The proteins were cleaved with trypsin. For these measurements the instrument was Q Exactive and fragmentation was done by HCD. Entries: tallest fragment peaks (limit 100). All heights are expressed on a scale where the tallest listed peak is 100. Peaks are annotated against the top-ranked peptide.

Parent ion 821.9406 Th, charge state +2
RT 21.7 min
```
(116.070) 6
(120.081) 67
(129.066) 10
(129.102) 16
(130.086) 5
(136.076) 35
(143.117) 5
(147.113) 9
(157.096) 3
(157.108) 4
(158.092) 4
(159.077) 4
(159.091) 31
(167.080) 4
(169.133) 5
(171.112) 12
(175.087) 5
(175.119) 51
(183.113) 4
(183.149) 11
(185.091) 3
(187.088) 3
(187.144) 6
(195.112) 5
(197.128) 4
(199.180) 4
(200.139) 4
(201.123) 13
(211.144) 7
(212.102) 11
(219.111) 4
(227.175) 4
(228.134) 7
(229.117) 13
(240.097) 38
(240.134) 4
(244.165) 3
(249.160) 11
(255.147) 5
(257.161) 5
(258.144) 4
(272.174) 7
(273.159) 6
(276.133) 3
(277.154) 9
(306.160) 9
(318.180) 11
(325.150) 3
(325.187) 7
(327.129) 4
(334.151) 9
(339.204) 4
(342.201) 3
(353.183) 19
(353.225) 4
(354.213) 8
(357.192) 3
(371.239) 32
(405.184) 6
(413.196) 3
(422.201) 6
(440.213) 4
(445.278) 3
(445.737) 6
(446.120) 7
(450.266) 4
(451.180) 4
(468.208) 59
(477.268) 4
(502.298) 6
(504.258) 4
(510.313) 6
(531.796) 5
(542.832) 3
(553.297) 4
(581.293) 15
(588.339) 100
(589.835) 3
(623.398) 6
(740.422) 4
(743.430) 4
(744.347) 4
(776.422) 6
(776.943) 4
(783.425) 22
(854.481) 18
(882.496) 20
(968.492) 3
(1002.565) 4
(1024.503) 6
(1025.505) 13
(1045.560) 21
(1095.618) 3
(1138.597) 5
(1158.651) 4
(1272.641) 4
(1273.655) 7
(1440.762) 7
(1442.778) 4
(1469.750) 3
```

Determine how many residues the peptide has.
13 amino acid residues.

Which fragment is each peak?
- 175.12: y1
- 371.24: y3
- 450.27: y7(2+)
- 531.80: y8(2+)
- 588.34: y9(2+)
- 240.10: b2
- 353.18: b3
- 468.21: b4
- 581.29: b5
- 1272.64: b10
- 157.11: y1-H2O
- 158.09: y1-NH3
- 257.16: y2-NH3
- 354.21: y3-NH3
- 510.31: y4-NH3
- 623.40: y5-NH3
- 783.43: y6-NH3
- 882.50: y7-NH3
- 1045.56: y8-NH3
- 1158.65: y9-NH3
- 451.18: b4-NH3
- 212.10: a2
- 325.19: a3
- 440.21: a4
- 553.30: a5
- 169.13: int(PV-CO)
- 197.13: int(PV)
- 201.12: int(LD-CO)
- 229.12: int(LD)
- 249.16: int(LY-CO)
- 277.15: int(LY)
- 342.20: int(LDL)
- 136.08: immonium Y

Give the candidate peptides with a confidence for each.
1. [Gln->pyro-Glu]-QQLDLYVC[Carbamidomethyl]LRPVR: near certain

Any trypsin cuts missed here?
Count: 0.